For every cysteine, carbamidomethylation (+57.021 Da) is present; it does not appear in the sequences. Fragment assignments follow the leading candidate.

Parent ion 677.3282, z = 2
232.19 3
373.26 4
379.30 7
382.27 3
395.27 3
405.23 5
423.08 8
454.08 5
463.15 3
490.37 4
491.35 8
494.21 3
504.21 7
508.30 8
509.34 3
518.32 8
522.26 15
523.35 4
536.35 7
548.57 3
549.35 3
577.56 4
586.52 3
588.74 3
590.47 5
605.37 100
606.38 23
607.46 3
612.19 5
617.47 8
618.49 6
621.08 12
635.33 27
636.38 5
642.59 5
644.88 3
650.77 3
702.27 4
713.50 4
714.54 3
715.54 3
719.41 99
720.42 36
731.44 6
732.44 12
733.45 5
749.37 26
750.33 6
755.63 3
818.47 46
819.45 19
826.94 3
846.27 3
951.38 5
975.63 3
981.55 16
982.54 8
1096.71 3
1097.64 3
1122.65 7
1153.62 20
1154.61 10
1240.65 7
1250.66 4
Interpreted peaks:
605.37	y5
719.41	y6
818.47	y7
720.42	y6 13C
635.33	b6
749.37	b7
606.38	y5 13C
1153.62	y10
819.45	y7 13C
981.55	y8
732.44	b7-NH3
621.08	y11(2+)
1154.61	y10 13C
508.30	y4
518.32	b5-H2O
982.54	y8 13C
536.35	b5
1122.65	b10
1240.65	y11
379.30	y3
731.44	b7-H2O
750.33	b7 13C
733.45	b7-NH3 13C
636.38	b6 13C
373.26	b4
490.37	y4-H2O
1096.71	y9
975.63	b9
232.19	y2
509.34	y4 13C
Leading candidate: ISGDYVNPEFGR
How sure: firm, 99%
Modifications: none | Formula: C60H88N16O20 | Calculated mass: 1352.6361 Da | Error: +4.3 ppm | Cleavages seen: 10 of 11 | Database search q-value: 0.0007 | From protein: malate synthase (MS-ICL, Q8LPA6) | Precursor neutral mass: 1352.642 Da | Order not fixed by the main ion series: G11-R12

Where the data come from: In terms of species, the sample is from Euglena gracilis. The sample: strain: Z1; medium: Hutner's medium; material: flagellar fraction. The protein sample was treated with trypsin for digestion. Instrument: LTQ Orbitrap Velos, CID. Fragment m/z values are accurate only to about 0.5.